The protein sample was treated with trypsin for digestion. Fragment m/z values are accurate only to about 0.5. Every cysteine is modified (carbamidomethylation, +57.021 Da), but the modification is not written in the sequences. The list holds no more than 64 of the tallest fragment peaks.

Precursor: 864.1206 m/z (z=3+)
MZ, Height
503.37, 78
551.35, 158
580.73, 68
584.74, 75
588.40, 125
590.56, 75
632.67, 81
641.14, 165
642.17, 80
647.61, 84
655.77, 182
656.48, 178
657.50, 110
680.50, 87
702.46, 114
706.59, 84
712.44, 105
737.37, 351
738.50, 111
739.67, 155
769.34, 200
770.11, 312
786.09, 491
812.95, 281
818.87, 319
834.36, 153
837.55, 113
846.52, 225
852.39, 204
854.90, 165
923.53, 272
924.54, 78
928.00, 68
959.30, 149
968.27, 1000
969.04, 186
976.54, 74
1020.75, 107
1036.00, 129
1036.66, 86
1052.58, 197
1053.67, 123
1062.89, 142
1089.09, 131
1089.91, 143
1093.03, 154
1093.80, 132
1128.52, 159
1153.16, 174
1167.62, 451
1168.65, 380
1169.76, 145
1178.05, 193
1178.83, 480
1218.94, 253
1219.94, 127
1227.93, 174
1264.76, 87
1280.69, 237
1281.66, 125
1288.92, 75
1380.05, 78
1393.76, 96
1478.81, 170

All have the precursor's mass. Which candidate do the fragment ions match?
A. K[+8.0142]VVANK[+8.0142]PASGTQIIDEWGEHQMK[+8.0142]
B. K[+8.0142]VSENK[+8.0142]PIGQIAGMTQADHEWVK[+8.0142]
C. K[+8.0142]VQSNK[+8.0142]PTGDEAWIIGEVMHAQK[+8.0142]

Answer: A

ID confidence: confident, 99%
Explained peaks: y17^2+ 968.27 | y21^3+ 786.09 | y9 1167.62 | y9 isotope 1168.65 | y6 737.37 | y22^3+ 818.87 | b15^2+ 770.11 | y7 923.53 | b22^2+ or y22-H2O^2+ 1218.94 | y10 1280.69 | y8 1052.58 | y21^2+ 1178.05 | b21^2+ 1153.16 | y22^2+ 1227.93 | y20^2+ 1128.52 | y4 551.35 | y19^2+ 1093.03 | b20^2+ 1089.09 | y18^2+ 1036.00 | y10 isotope 1281.66 | y8 isotope 1053.67 | y6 isotope 738.50 | b19^2+ 1020.75 | b14^2+ 712.44 | y11 1393.76 | y5 680.50 | y7 isotope 924.54 | b5-NH3 503.37 | b12-H2O^2+ 590.56 | b17^2+ 928.00